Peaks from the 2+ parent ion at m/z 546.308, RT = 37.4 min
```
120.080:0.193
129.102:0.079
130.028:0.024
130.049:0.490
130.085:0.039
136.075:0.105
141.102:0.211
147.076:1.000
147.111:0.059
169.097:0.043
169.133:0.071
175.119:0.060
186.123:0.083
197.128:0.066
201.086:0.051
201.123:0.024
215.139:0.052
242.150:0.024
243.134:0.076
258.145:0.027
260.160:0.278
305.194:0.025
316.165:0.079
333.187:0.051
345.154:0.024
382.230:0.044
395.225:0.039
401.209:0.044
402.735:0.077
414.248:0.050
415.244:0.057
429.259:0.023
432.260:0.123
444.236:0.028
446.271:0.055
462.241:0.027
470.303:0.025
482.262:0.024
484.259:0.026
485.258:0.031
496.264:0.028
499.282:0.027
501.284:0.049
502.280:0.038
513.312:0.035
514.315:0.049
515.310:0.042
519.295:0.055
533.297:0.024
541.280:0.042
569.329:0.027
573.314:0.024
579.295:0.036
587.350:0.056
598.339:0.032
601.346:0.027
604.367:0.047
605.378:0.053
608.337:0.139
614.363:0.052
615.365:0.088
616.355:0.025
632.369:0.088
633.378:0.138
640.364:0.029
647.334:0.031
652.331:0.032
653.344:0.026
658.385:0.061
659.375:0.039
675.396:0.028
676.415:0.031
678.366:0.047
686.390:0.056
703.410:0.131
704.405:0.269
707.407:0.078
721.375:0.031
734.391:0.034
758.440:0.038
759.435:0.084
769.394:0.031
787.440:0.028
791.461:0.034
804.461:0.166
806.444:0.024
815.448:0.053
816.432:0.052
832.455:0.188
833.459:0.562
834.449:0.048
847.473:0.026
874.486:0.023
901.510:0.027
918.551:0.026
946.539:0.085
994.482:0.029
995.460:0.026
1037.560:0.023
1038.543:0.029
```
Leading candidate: K(cam)FVSLAELQ, 50%; or (cam)-KFVSLAELQ, 40%
Too few site-determining ions to place the modification firmly.
Species: Mus musculus; Observed mass: 1090.601 Da
Labelled peaks (first sequence): 120.080 = Imm-F, 130.049 = y1-NH3, 147.076 = y1, 201.086 = internal AE, 201.123 = internal SL, 242.150 = y2-H2O, 243.134 = y2-NH3, 260.160 = y2, 305.194 = a2, 316.165 = b2-NH3, 333.187 = b2, 414.248 = b3-H2O, 432.260 = b3, 501.284 = b4-H2O, 519.295 = b4, 573.314 = y5, 614.363 = b5-H2O, 632.369 = b5, 686.390 = b6-NH3, 703.410 = b6, 759.435 = y7, 804.461 = a7, 832.455 = b7

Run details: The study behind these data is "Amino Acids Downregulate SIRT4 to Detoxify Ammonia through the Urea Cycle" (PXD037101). Taxon: Mus musculus. Recorded for this sample: material: liver; extract: carbamyl-lysine peptide immunoenrichment. The enzyme used for digestion was trypsin. MS2 spectra: HCD, acquired on Orbitrap Fusion Lumos.